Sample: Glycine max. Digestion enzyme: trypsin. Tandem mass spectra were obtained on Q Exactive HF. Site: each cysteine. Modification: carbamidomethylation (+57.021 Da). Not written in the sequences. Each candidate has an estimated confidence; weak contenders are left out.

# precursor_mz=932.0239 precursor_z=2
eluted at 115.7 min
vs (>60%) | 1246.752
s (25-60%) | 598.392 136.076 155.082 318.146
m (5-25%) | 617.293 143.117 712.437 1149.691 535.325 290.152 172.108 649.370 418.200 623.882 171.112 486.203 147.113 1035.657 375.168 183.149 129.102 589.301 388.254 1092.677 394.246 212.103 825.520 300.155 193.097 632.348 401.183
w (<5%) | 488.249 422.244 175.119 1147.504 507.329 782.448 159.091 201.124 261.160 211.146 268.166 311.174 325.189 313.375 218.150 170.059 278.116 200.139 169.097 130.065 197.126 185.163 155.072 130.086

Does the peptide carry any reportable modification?
No, none to report.

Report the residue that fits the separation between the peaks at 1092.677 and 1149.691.
Subtraction gives 57.014, which matches the residue mass of glycine (G) (57.021).

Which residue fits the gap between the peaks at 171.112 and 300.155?
The two peaks differ by 129.043; this matches glutamate (E), residue mass 129.043.

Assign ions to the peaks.
147.113,y(1) +K
218.150,y(2) +A
388.254,y(4) +GL
598.392,y(6) +PL
712.437,y(7) +N
825.520,y(8) +L
1035.657,y(10) +PL
1092.677,y(11) +G
1149.691,y(12) +G
1246.752,y(13) +P
623.882,y(13) 2+
782.448,y(16) 2+ +PGY
171.112,b(2) +GL
300.155,b(3) +E
617.293,b(6) +PGY
129.102,y(1)-H2O
130.086,y(1)-NH3
200.139,y(2)-H2O
201.124,y(2)-NH3
143.117,a(2)
589.301,a(6)
155.082,internal PG
183.149,internal PL-CO
211.146,internal PL
212.103,internal NP
268.166,internal GPL
318.146,internal PGY
325.189,internal LNP
375.168,internal GYPG
535.325,internal PLLNP
136.076,immonium Y

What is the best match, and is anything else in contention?
GLEPGYPGGPLLNPLGLAK (prob. 99%)

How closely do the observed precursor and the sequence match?
The error is +1.6 ppm, given a calculated m/z of 932.0224.

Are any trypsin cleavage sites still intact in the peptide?
No, none.

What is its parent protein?
Chlorophyll a-b binding protein, chloroplastic (LOC100804934, I1K7Z5), residues 205 to 223.